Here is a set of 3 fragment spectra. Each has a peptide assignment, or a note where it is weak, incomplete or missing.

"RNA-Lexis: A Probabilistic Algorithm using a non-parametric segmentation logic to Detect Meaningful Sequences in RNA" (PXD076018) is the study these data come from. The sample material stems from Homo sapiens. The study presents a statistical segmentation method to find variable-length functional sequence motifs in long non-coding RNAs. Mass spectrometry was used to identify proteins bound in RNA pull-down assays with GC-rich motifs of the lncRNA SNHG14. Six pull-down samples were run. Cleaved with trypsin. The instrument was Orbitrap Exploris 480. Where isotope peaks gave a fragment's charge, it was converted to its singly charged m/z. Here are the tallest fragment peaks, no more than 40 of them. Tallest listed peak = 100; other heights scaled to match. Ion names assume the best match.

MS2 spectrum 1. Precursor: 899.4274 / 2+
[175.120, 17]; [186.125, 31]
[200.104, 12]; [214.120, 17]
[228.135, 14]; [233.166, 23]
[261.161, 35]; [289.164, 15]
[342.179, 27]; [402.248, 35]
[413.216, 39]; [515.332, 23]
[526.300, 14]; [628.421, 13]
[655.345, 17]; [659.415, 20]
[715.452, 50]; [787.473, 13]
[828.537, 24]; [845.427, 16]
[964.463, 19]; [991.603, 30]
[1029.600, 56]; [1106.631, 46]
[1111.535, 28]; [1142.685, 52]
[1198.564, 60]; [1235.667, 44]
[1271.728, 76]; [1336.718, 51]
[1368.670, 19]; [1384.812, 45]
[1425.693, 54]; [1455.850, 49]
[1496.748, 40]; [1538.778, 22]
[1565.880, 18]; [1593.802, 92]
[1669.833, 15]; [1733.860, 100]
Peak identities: 175.120 y1 +R; 289.164 y2 +N; 402.248 y3 +L; 515.332 y4 +I; 628.421 y5 +L; 715.452 y6 +S; 828.537 y7 +L; 991.603 y8 +Y; 1106.631 y9 +D; 1235.667 y10 +E; 1336.718 y11 +T; 1496.748 y12 +C(+57.02); 1593.802 y13 +P
Peptide matches:
- (+57.02)-M(+15.99)PC(+57.02)TEDYLSLILNR	0.90

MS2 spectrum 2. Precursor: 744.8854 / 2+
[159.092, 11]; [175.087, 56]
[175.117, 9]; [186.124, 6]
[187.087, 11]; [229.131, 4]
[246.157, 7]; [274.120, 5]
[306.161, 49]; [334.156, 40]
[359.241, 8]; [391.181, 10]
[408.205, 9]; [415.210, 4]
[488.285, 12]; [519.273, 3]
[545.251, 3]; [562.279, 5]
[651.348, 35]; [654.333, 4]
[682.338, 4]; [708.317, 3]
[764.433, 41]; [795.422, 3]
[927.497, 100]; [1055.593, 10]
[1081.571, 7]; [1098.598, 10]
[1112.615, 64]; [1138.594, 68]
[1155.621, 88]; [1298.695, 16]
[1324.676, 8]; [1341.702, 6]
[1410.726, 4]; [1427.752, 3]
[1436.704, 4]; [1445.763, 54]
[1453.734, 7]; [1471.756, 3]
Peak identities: 175.117 y1 +R; 246.157 y2 +A; 359.241 y3 +I; 488.285 y4 +E; 651.348 y5 +Y; 764.433 y6 +L; 927.497 y7 +Y; 1098.598 y8 +K(+43.01); 1155.621 y9 +G; 1341.702 y10 +W; 334.156 b2 +FW; 391.181 b3 +G; 562.279 b4 +K(+43.01); 229.131 y2-NH3; 1081.571 y8-NH3; 1138.594 y9-NH3; 1324.676 y10-NH3; 545.251 b4-NH3; 708.317 b5-NH3; 306.161 a2; 415.210 WGK(+43.01) internal; 159.092 immonium W
Peptide matches:
- FWGK(+43.01)YLYEIAR	0.90

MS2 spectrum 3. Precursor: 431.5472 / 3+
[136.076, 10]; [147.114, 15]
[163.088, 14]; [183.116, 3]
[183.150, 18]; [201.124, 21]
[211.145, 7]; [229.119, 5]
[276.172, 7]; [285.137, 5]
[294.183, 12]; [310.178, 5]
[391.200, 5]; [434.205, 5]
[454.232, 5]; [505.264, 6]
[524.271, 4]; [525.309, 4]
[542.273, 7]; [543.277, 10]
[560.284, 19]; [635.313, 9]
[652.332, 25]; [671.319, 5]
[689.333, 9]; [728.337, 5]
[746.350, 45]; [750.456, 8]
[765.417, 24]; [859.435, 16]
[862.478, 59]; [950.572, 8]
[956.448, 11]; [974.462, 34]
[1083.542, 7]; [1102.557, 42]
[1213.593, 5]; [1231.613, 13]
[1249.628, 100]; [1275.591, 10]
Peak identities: 147.114 y1 +K; 294.183 y2 +F; 560.284 y4 +EH; 689.333 y5 +E; 746.350 y6 +G; 859.435 y7 +L; 974.462 y8 +D; 1102.557 y9 +K; 434.205 b3 +(+43.01)-FKD; 276.172 y2-H2O; 542.273 y4-H2O; 671.319 y5-H2O; 728.337 y6-H2O; 956.448 y8-H2O; 163.088 a1
Peptide matches:
- (+43.01)-FKDLGEEHFK	0.60
- FK(+43.01)DLGEEHFK	0.25